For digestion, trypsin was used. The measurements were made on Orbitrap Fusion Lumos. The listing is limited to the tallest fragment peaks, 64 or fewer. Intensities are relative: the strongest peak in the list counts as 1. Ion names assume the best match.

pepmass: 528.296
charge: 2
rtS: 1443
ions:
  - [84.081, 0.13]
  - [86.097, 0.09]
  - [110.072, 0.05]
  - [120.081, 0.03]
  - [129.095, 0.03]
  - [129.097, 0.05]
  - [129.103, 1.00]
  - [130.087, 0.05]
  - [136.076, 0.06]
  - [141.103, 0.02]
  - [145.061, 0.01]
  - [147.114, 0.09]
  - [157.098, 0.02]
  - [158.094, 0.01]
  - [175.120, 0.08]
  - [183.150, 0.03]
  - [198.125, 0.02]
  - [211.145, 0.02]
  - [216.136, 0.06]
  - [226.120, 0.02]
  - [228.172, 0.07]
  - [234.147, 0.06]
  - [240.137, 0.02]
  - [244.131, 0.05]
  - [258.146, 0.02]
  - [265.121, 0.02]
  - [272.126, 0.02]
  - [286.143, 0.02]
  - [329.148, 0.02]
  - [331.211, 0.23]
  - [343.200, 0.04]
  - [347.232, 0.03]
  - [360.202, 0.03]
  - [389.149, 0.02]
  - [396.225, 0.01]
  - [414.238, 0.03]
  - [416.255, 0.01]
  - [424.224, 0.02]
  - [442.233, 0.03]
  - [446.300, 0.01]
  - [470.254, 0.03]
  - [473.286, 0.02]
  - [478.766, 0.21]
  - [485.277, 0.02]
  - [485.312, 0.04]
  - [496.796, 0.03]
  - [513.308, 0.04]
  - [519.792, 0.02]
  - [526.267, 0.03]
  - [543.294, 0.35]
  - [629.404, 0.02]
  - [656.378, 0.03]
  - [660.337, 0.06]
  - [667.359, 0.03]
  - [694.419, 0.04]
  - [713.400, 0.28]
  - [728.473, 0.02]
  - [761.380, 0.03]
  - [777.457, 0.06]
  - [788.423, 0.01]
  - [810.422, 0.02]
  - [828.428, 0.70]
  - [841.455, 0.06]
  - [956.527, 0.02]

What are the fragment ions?
175.120 (y1 +R), 331.211 (y3 +GV), 543.294 (y5 +PD), 656.378 (y6 +L), 713.400 (y7 +G), 828.428 (y8 +D), 956.527 (y9 +K), 478.766 (y9^2), 228.172 (b2 +VK), 343.200 (b3 +D), 513.308 (b5 +GL), 158.094 (y1-NH3), 526.267 (y5-NH3), 810.422 (y8-H2O), 470.254 (y9-NH3^2), 211.145 (b2-NH3), 485.312 (a5), 519.792 (parent-NH3^2), 129.103 (int(GV-CO)), 157.098 (int(GV)), 216.136 (int(KD-CO)), 244.131 (int(KD)), 272.126 (int(DGV)), 286.143 (int(DGL)), 414.238 (int(KDGL)), 84.081 (immonium K-NH3), 86.097 (immonium L/I)

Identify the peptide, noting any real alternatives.
VKDGLPDGVR [secure, 99%]

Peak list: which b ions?
b2, b3 and b5.

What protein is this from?
Pyridoxal phosphate homeostasis protein (CTM62_02715, A0A2D3L585), residues 11 to 20 (other genes whose proteins hold it: 11).

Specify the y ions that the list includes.
y1, y3, y5, y6, y7, y8 and y9.